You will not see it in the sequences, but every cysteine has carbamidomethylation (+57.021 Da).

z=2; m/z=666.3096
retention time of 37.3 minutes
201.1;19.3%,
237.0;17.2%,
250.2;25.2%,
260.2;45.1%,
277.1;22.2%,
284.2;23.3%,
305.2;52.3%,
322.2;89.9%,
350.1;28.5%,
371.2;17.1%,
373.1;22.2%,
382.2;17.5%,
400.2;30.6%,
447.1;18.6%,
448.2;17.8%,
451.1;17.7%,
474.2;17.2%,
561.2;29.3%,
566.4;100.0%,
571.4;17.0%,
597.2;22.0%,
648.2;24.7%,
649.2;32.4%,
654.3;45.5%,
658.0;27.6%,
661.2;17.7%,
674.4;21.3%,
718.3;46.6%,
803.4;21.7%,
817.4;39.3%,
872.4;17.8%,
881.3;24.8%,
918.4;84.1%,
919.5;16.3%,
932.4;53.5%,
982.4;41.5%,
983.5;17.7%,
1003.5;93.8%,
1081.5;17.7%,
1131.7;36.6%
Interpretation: WYTYGPELM(+15.99)R, very strong
Chemical formula: C62H86N14O17S; Theoretical neutral mass: 1330.6016 Da; Precursor mass error: +2.3 ppm; Bond coverage: 4 of 9; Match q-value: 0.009; Protein's organism: Bacillus subtilis
Interpreted peaks: 322.2 [y2 or a2], 350.1 [b2], 451.1 [b3], 597.2 [b4-NH3], 661.2 [y5], 718.3 [y6], 881.3 [y7], 982.4 [y8], 983.5 [y8 iso1]

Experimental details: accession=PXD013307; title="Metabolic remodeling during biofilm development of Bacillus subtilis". Sample origin: Bacillus subtilis subsp. subtilis NCIB 3610 = ATCC 6051 = DSM 10. Experimental condition: strain: NCIB 3610; material: pellicle biofilm cells; time: 28 h. Proteolysis was carried out with trypsin. Ion dissociation was performed by HCD. The fragment scans are low resolution (about ±0.5 m/z).